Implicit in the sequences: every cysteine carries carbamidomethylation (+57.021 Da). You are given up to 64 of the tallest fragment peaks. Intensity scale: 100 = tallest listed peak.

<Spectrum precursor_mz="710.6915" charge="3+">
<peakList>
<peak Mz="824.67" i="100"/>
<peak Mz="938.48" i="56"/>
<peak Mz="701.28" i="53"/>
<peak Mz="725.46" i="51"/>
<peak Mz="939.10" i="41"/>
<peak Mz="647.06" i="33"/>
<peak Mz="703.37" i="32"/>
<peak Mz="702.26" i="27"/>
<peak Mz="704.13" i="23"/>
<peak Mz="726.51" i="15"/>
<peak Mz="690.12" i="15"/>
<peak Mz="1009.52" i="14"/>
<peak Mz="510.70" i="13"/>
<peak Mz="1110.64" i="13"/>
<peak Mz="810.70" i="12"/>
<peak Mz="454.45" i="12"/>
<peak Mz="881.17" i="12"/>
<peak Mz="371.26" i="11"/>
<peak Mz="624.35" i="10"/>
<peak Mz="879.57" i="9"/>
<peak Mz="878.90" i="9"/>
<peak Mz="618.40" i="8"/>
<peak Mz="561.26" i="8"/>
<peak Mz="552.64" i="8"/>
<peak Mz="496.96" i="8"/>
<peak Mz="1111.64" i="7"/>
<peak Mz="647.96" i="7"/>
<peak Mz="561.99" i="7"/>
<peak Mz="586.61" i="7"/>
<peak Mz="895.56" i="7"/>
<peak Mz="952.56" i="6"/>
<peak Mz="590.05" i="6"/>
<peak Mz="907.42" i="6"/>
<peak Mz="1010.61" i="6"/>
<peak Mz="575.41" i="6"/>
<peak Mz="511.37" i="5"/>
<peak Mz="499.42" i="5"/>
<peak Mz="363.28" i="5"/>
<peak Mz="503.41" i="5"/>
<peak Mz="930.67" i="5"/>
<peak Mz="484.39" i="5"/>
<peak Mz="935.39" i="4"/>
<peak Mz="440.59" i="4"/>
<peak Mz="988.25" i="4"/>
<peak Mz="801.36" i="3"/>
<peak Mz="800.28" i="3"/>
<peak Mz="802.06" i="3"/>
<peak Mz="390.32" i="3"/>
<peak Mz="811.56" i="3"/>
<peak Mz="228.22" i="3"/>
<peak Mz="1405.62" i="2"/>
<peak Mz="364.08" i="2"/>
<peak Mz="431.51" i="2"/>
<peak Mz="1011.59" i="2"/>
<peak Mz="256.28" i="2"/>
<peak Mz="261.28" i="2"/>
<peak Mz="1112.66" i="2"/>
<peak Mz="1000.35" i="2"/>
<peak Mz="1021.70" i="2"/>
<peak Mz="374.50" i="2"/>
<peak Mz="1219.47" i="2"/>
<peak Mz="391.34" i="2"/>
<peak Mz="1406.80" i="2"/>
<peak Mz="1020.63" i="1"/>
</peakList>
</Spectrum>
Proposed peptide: MEIHGMAHITGGGLPENLPR (0.99)
Formula: C91H148N28O27S2; Calculated monoisotopic mass: 2129.0510 Da; Precursor error: +0.8 ppm; Share of listed intensity explained: 41%; Backbone bonds with an ion: 11 of 19; From protein: Phosphoribosylformylglycinamidine cyclo-ligase (purM, B1XNH7); Precursor neutral mass: 2129.053 Da
Fragment matches: 499.42 (y4), 725.46 (y6), 363.28 (y6^2+), 895.56 (y8), 952.56 (y9), 1009.52 (y10), 1110.64 (y11), 810.70 (y16^2+), 878.90 (y17^2+), 586.61 (y17^3+), 624.35 (y18^3+), 511.37 (b4), 907.42 (b8), 510.70 (b9^2+), 561.26 (b10^2+), 590.05 (b11^2+), 618.40 (b12^2+), 647.06 (b13^2+), 1405.62 (b14), 703.37 (b14^2+), 552.64 (b10-H2O^2+), 454.45 (b8^2+ or y13^3+), 726.51 (y6 M+1), 1010.61 (y10 M+1), 1111.64 (y11 M+1), 1406.80 (b14 M+1)

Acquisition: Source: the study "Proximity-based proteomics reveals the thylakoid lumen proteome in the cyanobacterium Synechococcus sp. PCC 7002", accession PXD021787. The study covers Synechococcus sp. and Picosynechococcus sp. PCC 7002. In vivo biotin-phenol/H2O2 labelling, bead-beating lysis in RIPA buffer, streptavidin bead enrichment, on-bead trypsin digestion, STAGE-tip desalting; nanoLC on BEH C18 with a 160 min gradient, Q Exactive HF-X top-12 DDA; MaxQuant LFQ. Proteins were subjected to digestion with trypsin. Data acquired on Q Exactive HF-X. Fragments were measured at unit resolution, so match them within 0.5 m/z.